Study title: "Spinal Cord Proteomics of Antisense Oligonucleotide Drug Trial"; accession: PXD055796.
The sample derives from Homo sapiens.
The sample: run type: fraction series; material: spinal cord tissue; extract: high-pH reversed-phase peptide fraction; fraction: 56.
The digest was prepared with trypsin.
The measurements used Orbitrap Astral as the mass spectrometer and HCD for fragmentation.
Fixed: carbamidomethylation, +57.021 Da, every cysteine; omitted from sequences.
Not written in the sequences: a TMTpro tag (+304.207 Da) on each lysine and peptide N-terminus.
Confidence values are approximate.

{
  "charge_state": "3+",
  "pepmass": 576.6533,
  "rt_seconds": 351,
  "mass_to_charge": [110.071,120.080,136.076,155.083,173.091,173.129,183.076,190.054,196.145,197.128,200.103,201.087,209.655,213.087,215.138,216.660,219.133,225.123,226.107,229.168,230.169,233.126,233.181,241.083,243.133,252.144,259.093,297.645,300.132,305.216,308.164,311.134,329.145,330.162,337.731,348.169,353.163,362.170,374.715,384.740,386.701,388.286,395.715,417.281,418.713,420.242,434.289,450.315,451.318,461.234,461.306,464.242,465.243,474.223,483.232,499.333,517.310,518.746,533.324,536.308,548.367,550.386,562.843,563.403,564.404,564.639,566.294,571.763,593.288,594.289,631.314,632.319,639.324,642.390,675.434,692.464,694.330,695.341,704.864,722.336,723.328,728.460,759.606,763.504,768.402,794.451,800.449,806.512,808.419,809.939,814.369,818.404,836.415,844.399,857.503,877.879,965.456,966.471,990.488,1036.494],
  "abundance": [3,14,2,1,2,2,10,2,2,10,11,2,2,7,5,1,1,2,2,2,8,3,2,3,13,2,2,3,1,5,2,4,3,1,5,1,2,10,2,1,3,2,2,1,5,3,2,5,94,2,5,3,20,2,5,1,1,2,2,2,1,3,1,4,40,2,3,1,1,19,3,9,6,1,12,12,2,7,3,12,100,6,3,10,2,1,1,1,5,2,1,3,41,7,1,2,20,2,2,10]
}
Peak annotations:
- 723.328: b3
- 451.318: y1
- 836.415: b4
- 564.404: y2
- 965.456: b5
- 465.243: b1
- 594.289: b2
- 243.133: int EL
- 675.434: y3-NH3
- 692.464: y3
- 200.103: int AQ
- 183.076: int EA-H2O
- 1036.494: b6
- 763.504: y4
- 695.341: a3
- 808.419: a4
- 215.138: int EL-CO
- 305.216: intact tag
- 311.134: int EAQ-H2O
- 818.404: b4-H2O
- 241.083: int EE-H2O
- 566.294: a2
- 329.145: int EAQ
- 259.093: int EE
- 225.123: int EL-H2O
- 434.289: y1-NH3
- 201.087: int EA
- 173.091: int EA-CO
Putative peptide: CEELEAQLK
How sure: 99%
Alternatives: -
Modified residues: only the fixed ones | Monoisotopic mass: 1726.9421 Da | Share of listed intensity explained: 68% | Bond coverage: 8 of 8 | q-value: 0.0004 | Protein's organism: Homo sapiens | Measured neutral mass: 1726.938 Da